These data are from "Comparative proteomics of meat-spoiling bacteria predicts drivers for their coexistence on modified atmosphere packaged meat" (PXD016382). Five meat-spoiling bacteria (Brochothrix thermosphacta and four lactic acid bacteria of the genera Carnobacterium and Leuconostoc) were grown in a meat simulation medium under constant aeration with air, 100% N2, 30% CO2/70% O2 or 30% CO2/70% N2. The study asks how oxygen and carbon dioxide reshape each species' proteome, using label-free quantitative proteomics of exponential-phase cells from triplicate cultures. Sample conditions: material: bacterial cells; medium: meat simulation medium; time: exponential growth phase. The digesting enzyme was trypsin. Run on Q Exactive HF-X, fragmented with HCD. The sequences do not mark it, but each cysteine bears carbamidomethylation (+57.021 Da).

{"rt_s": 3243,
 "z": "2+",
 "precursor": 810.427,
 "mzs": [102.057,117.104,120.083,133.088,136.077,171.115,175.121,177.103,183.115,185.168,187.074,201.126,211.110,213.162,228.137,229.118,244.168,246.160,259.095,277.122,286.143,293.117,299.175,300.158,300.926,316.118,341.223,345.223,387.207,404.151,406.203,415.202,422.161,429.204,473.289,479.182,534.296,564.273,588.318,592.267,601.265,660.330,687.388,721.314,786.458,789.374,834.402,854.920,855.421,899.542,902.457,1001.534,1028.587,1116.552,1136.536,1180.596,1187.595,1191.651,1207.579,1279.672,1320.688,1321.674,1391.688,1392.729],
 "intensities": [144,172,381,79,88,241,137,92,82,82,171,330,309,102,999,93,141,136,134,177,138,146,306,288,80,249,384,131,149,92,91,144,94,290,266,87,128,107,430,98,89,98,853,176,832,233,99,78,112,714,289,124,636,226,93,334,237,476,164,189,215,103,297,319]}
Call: LGEEYELVVDQVAR
P(correct): 99%
Other contenders: nothing close
Modified residues: none
Formula: C71H114N18O25
Theoretical neutral mass: 1618.8203 Da
Explained intensity: 59%
Backbone bonds with an ion: 11 of 13
Source protein: Alanine--tRNA ligase (alaS, A0AAW9K365)
Measured neutral mass: 1618.839 Da
Ion assignments: 102.057 imm E | 136.077 imm Y | 171.115 b2 | 175.121 y1 | 185.168 int(LV-28) | 187.074 int(GE) | 213.162 int(LV) | 228.137 int(QV) | 246.160 y2 | 259.095 int(EE) | 293.117 int(EY) | 299.175 int(QVA) | 300.158 b3 | 316.118 int(GEE) | 404.151 int(EEY-18) | 406.203 int(YEL) | 422.161 int(EEY) | 429.204 b4 | 473.289 y4 | 479.182 int(GEEY) | 564.273 a5 | 588.318 y5 | 592.267 b5 | 687.388 y6 | 721.314 b6 | 786.458 y7 | 834.402 b7 | 899.542 y8 | 1028.587 y9 | 1191.651 y10 | 1320.688 y11
Looks chimeric with: EVGFADVLEADETPK (2+, m/z 810.40): 244.168 y2 | 286.143 b3 | 660.330 y6 | 789.374 y7 | 902.457 y8 | 1001.534 y9 | 1116.552 y10 | 1187.595 y11 | 1391.688 y13